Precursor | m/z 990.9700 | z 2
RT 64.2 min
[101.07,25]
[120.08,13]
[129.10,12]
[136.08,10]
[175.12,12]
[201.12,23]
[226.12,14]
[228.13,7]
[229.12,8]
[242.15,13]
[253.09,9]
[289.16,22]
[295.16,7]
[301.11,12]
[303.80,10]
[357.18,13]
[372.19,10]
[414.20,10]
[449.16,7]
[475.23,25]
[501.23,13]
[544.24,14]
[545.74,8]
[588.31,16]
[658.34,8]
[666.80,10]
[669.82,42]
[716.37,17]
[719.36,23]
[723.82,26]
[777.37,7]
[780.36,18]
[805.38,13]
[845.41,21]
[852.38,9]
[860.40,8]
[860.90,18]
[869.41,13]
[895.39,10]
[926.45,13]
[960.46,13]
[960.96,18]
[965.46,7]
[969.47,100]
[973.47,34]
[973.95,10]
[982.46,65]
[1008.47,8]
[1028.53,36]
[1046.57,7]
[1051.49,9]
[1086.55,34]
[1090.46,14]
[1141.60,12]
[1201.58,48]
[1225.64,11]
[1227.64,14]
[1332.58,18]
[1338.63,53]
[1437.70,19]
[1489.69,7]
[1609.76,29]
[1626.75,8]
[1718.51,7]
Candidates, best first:
  [Carbamyl]-SLQGDVHDLQEQLGEGGR, probability 85%
Calculated monoisotopic mass: 1979.9297 Da | Mass error: -2.1 ppm | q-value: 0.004 | Precursor neutral mass: 1979.925 Da | Residues the ladder does not order: S1-L2, G4-D5, G14-E15
Interpreted peaks: 101.07 (imm. Q), 175.12 (y1), 201.12 (internal-DL-CO), 226.12 (b2-H2O), 229.12 (internal-DL), 242.15 (internal-LQ), 253.09 (internal-HD), 289.16 (y3), 301.11 (internal-QGD), 357.18 (internal-DLQ), 372.19 (b3), 414.20 (internal-LQGD), 475.23 (y5), 544.24 (b5), 588.31 (y6), 669.82 (y12++), 716.37 (y7), 719.36 (y13++), 780.36 (b7), 805.38 (y15++), 845.41 (y8), 860.40 (y16-H2O++), 860.90 (y16-NH3++), 869.41 (y16++), 895.39 (b8), 973.47 (y9), 982.46 (p-NH3++), 1008.47 (b9), 1086.55 (y10), 1201.58 (y11), 1338.63 (y12), 1437.70 (y13), 1489.69 (b13-NH3), 1609.76 (y15)

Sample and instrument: Organism: Actinia fragacea. Experimental condition: extract: SDT buffer protein extract, trypsin digest. enzyme=trypsin. The peptide ions were fragmented by HCD; the mass spectrometer was Q Exactive HF.